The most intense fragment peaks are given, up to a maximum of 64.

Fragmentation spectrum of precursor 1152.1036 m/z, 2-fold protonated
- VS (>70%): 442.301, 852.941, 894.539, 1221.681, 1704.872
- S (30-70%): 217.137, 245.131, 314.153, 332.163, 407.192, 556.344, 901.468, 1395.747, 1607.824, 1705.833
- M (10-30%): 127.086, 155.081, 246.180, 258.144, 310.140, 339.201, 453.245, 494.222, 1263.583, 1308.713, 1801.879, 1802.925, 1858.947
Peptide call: MLSLGPPPDSSPETPIQNPVVK
Reliability: 99%
Mods: none
Mass error: +2.1 ppm
Bonds covered: 13 of 21
Measured neutral mass: 2302.193 Da
Residues whose order the peaks leave open: M1-L2, P8-D9, P12-T14, P15-Q17, P19-V20, V21-K22
Labelled peaks: 127.086: internal-GP-CO, 155.081: internal-GP, 217.137: a2, 245.131: b2, 246.180: y2, 258.144: internal-SLG, 310.140: internal-PPD, 314.153: b3-H2O, 332.163: b3, 339.201: internal-PIQ, 407.192: internal-PPPD, 442.301: y4, 453.245: internal-PIQN, 494.222: internal-PPPDS, 556.344: y5, 852.941: y16++, 894.539: y8, 901.468: y17++, 1221.681: y11, 1308.713: y12, 1395.747: y13, 1607.824: y15, 1704.872: y16, 1858.947: y18

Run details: The biological source of the sample is Homo sapiens. Sample conditions: clinical group: histologically normal; time: adult; material: B cells; extract: basic reversed-phase peptide fractionation; method: basic reversed-phase fractionation, LTQ Orbitrap Elite; fraction: 17. Fragmentation was carried out by HCD.